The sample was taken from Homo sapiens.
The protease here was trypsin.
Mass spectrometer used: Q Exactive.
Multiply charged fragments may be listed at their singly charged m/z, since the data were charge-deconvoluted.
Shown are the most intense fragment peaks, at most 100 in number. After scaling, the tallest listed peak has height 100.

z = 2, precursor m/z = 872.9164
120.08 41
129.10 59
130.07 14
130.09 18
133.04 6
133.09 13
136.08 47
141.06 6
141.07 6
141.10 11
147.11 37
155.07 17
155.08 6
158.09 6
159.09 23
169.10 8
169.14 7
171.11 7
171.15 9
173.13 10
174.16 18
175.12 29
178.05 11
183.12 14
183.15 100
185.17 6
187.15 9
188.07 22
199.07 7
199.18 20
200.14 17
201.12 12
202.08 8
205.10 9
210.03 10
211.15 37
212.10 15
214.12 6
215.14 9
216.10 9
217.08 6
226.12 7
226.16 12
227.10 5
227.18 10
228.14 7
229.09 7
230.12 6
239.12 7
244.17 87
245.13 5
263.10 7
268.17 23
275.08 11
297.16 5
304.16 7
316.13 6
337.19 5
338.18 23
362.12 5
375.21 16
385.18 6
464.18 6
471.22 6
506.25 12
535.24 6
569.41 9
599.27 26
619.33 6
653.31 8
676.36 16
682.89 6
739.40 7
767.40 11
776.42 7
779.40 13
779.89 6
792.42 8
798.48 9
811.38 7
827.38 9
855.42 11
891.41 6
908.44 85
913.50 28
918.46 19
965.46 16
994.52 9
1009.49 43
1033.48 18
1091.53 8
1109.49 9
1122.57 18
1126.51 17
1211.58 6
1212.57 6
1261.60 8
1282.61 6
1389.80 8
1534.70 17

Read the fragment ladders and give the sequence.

The 2+ precursor at m/z 872.9164 corresponds to a neutral mass of 1743.818 Da.

The y series is read from the C-terminus and starts from water plus a proton (19.018):
y1 147.11: +128.09 = K
y2 244.17: +97.06 = P
y3 375.21: +131.04 = M
y4 506.25: +131.04 = M
y5 619.33: +113.08 = L/I
y6 676.36: +57.03 = G
y8 918.46: +242.10 = a mass that would fit N + Q
y9 1033.48: +115.02 = D
y11 1261.60: +228.12 = a mass that would fit D + L/I, or E + V
y 1534.70: +273.10 = a mass that would fit C(+57.02) + L/I, or S + W
MH+ minus the last y ion: 210.13 = a mass that would fit L/I + P

b ladder, read from the N-terminal end, beginning with a proton (1.007):
b2 211.15: +210.14 = a mass that would fit L/I + P
b3 268.17: +57.02 = G
b 599.27: +331.10 = a gap, not read here
b 827.38: +228.11 = a mass that would fit D + L/I, or E + V, or M + P
b 1126.51: +299.13 = a gap, not read here

The complement of y 1261.60 lies 216.06 from b 268.17: a mass that would fit D + T, or E + S
The complement of y 1261.60 lies 115.04 from b 599.27: D
The complement of y 1033.48 lies 113.08 from b 599.27: L/I

The steps fix [210.14 Da]G[216.06 Da]DLD[242.10 Da]GLMMPK, where a mass stands for residues that they leave open. L is written for L/I.

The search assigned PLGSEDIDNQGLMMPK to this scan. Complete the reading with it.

The gap of 210.14 is PL, calculated 210.137.
The gap of 216.06 is SE, calculated 216.075.
The gap of 242.10 is NQ, calculated 242.102.
Peptide mass: 1743.817 Da (calculated).

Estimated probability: 0.99
Identified fragments: y1-H2O+ = 129.10; y1-NH3+ = 130.09; y1+ = 147.11; a2+ = 183.15; b2+ = 211.15; y2-H2O+ = 226.16; y2+ = 244.17; b3+ = 268.17; b4-H2O+ = 337.19; y3+ = 375.21; int IDNQ = 471.22; y4+ = 506.25; b6+ = 599.27; y5+ = 619.33; y6+ = 676.36; b8+ = 827.38; y8+ = 918.46; y9+ = 1033.48; b11-NH3+ = 1109.49; b11+ = 1126.51; y11+ = 1261.60; y14+ = 1534.70